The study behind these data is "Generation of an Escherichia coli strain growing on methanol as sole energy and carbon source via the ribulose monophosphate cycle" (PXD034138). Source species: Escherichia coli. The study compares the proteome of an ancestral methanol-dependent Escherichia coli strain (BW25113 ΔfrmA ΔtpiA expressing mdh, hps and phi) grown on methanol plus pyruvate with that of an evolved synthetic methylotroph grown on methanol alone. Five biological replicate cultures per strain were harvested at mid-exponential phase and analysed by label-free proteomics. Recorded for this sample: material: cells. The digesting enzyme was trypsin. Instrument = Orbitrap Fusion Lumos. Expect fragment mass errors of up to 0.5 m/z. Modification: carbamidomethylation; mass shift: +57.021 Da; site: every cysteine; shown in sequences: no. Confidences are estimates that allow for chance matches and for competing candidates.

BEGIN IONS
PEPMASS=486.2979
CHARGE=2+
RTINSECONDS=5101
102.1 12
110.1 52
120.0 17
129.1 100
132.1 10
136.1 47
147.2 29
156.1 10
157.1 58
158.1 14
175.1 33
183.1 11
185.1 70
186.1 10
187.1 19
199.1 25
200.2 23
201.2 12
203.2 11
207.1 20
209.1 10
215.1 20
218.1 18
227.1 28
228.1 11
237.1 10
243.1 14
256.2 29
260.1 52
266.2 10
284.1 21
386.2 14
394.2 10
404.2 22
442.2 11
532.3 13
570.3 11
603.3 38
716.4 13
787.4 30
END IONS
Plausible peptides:
1) LAAIAKGEAK (99%)
Modifications: none
Molecular formula: C43H78N12O13
Calculated monoisotopic mass: 970.5811 Da
Precursor mass error: +0.1 ppm
Bonds covered: 7 of 9
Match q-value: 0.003
Protein: Aconitate hydratase B (acnB, P36683)
Location: 68-77
Protein's organism: Escherichia coli
Measured neutral mass: 970.581 Da
Specificity: one end was not made by the enzyme
Residues whose order the peaks leave open: L1-A2, G7-E8
Fragment assignments:
147.2 y1
218.1 y2
404.2 y4
532.3 y5
603.3 y6
716.4 y7
787.4 y8
394.2 y8²⁺
185.1 b2
256.2 b3
129.1 y1-H2O
386.2 y4-H2O
157.1 a2